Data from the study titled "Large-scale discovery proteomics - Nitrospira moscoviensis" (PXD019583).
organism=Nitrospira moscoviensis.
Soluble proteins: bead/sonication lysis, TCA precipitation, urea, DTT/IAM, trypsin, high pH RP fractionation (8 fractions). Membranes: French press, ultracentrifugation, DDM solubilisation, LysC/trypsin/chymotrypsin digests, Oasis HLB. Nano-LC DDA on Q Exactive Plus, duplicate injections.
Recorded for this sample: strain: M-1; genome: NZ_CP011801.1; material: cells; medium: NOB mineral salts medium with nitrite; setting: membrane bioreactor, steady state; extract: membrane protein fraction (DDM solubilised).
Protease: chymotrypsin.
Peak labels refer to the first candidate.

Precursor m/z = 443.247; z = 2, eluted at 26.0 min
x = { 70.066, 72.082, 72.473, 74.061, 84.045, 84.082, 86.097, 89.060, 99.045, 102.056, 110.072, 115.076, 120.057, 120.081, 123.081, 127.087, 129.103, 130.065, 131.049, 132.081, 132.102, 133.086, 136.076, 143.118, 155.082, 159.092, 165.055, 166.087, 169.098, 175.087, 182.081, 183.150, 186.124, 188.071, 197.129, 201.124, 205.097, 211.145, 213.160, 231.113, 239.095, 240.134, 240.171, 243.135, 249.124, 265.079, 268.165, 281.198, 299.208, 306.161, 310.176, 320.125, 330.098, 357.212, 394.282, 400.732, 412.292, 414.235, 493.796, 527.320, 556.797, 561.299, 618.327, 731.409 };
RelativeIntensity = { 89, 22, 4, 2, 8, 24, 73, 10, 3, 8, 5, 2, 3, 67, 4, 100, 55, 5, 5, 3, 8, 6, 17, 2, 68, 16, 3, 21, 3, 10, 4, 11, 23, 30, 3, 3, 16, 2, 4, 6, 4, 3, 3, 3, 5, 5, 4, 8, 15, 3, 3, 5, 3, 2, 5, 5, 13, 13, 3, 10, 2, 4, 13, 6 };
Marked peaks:
a2 127.087
immonium P 70.066
immonium L/I 86.097
b2 155.082
immonium K-NH3 84.082
internal-GK 186.124
immonium W 159.092
y1 205.097
internal-LGK 299.208
internal-GKLD 414.235
y5 618.327
internal-LGKL 412.292
internal-PL-CO 183.150
y6 731.409
y2 320.125
y4 561.299
b3 268.165
a3 240.171
internal-KLD 357.212
internal-PL 211.145
Matches:
1. GPLGKLDW	99%
Modifications: none
Molecular formula: C42H64N10O11
Matched intensity: 56%
Observed mass: 884.479 Da
Order taken from the database: G1-P2, K5-L6